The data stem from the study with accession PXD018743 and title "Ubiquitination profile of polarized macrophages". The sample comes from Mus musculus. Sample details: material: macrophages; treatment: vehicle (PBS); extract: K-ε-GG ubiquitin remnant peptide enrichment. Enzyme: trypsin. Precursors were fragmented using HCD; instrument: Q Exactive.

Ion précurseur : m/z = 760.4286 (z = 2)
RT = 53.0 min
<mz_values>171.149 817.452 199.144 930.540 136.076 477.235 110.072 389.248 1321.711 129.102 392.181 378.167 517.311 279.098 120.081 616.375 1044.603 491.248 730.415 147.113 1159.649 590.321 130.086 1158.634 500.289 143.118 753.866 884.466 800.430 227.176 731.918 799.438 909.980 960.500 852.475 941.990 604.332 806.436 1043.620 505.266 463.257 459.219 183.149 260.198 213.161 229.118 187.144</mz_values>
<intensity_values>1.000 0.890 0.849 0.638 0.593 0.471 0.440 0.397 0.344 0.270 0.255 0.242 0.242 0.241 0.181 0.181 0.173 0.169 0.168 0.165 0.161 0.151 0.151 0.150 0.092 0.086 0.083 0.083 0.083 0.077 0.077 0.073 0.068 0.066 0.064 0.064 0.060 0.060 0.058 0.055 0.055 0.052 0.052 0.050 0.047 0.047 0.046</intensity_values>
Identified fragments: y1-H2O (129.102); y1-NH3 (130.086); Y immonium (136.076); y1 (147.113); a2 (171.149); b2 (199.144); internal-IL (227.176); internal-DI (229.118); internal-YD (279.098); internal-VYD (378.167); y2 (389.248); internal-YDI (392.181); b4-H2O (459.219); b4 (477.235); internal-VYDI (491.248); y3-NH3 (500.289); internal-YDIL (505.266); y3 (517.311); b5 (590.321); y4 (616.375); y5 (730.415); y6-H2O (799.438); y6-NH3 (800.430); y6 (817.452); y7 (930.540); y8 (1043.620); y9 (1158.634); y10 (1321.711)
Match: VVYDILSNVQK[GG]K
Est. probability: 99%
Other candidates: none close
Molecular formula: C68H114N18O21 | Monoisotopic mass: 1518.8406 Da | Mass error: +1.4 ppm | Bonds covered: 10 of 11 | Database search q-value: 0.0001 | Precursor neutral mass: 1518.843 Da